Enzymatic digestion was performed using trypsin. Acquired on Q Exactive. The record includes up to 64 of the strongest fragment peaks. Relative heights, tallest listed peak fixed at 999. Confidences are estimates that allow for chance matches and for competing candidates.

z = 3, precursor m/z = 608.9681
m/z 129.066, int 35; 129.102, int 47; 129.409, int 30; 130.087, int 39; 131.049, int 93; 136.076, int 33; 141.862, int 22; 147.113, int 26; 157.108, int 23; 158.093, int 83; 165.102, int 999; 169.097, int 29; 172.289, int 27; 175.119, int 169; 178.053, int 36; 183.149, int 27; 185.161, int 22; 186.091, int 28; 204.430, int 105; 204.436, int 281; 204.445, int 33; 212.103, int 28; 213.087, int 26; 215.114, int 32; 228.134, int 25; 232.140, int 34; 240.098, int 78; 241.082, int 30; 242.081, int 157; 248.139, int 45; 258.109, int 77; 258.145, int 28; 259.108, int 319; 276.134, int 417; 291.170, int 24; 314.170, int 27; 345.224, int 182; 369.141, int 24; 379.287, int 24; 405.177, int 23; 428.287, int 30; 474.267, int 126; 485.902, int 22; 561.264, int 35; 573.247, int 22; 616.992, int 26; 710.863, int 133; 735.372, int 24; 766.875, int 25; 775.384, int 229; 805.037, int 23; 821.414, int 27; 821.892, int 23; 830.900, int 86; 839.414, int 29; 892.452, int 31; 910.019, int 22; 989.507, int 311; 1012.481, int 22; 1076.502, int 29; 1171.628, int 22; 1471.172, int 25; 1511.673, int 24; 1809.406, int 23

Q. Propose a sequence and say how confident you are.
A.
- FQESSTRPAAFEELGR, probability 0.99

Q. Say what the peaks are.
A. 157.108 = y1-H2O; 158.093 = y1-NH3; 169.097 = internal PA; 175.119 = y1; 215.114 = y2-NH3; 232.140 = y2; 240.098 = internal QE-H2O; 248.139 = a2; 258.109 = internal QE; 259.108 = b2-NH3; 276.134 = b2; 345.224 = y3; 405.177 = b3; 474.267 = y4; 710.863 = y13++; 766.875 = y14-NH3++; 775.384 = y14++; 821.414 = y7; 830.900 = y15-NH3++; 839.414 = y15++; 892.452 = y8; 989.507 = y9

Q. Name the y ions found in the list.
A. y1, y2, y3, y4, y7, y8, y9, y13, y14 and y15.